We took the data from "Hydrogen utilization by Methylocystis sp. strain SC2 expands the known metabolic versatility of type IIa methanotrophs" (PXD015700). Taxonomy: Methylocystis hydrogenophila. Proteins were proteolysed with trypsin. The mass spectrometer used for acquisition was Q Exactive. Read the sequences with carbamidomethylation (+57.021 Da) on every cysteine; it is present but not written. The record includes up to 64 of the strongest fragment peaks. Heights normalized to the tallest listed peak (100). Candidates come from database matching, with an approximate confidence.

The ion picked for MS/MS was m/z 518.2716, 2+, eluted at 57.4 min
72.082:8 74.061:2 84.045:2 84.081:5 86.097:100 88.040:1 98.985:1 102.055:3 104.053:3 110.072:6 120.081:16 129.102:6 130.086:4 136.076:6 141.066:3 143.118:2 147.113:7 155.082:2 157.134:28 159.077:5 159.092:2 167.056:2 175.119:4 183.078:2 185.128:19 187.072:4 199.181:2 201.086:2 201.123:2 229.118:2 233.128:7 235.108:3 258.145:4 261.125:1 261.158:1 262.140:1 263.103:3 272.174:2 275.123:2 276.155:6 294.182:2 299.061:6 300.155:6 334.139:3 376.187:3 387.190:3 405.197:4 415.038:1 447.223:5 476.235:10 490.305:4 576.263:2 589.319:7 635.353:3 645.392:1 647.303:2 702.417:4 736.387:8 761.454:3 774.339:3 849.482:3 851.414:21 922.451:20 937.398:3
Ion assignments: imm(E-H2O) = 84.045; imm(K-NH3) = 84.081; imm(L/I) = 86.097; imm(D) = 88.040; imm(E) = 102.055; imm(F) = 120.081; y1-H2O = 129.102; y1-NH3 = 130.086; y1 = 147.113; a2 = 157.134; int. AD-CO = 159.077; int. AE-H2O = 183.078; b2 = 185.128; int. AD = 187.072; int. AE = 201.086; int. DF-CO = 235.108; y2-H2O = 258.145; int. FL = 261.158; int. DF = 263.103; y2 = 276.155; b3 = 300.155; int. ADF = 334.139; int. DFL = 376.187; y3-H2O = 387.190; y3 = 405.197; b4 = 447.223; y4 = 476.235; y5 = 589.319; y6 = 736.387; y7 = 851.414; y8 = 922.451
Candidates: {"IADFLAEEK": "99%"}
Modified residues: none
Elemental formula: C47H74N10O16
Monoisotopic mass: 1034.5284 Da
Error: +0.2 ppm
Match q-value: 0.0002
Protein: O-succinylhomoserine sulfhydrylase (metZ, A0ABX6EG06)
Measured neutral mass: 1034.529 Da